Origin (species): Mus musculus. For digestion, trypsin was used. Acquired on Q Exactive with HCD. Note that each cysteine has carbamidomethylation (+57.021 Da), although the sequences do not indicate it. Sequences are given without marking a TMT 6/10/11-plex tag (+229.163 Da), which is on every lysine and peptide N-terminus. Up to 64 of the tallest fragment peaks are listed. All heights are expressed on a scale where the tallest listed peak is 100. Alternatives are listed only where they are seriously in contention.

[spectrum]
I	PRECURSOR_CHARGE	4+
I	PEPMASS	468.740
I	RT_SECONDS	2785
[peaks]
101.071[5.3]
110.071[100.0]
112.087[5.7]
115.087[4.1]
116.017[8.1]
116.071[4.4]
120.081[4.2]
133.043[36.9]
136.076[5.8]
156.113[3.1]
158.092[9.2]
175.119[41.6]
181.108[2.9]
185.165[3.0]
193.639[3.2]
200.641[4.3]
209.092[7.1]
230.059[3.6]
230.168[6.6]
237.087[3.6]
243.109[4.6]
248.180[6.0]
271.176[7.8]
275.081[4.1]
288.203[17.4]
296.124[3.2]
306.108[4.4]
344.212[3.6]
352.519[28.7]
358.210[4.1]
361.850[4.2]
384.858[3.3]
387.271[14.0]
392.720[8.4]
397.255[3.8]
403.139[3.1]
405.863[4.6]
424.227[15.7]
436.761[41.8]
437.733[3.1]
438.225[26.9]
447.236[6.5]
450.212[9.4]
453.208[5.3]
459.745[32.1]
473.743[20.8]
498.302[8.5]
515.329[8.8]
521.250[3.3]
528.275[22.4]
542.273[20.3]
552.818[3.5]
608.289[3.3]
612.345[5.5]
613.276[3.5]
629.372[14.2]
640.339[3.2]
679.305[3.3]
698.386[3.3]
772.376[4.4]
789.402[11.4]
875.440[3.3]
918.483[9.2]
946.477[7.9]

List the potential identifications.
RTPMCAHCNQVIR
Est. probability: 0.99

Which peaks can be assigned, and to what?
imm. Q 101.071, imm. H 110.071, imm. R-NH3 112.087, imm. C(cam) 133.043, y1-NH3 158.092, y1 175.119, b1++ 193.639, tag ion 230.168, internal-NQ 243.109, y2-NH3 271.176, internal-CN 275.081, y2 288.203, b4++ 358.210, b7+++ 361.850, y3 387.271, internal-CNQ 403.139, b5++ 438.225, b9+++ 453.208, b6++ 473.743, y4-NH3 498.302, y4 515.329, b7++ 542.273, y5-NH3 612.345, b8-H2O++ 613.276, y5 629.372, b9++ 679.305, b4-NH3 698.386, y6-NH3 772.376, y6 789.402, b5 875.440, a6 918.483, b6 946.477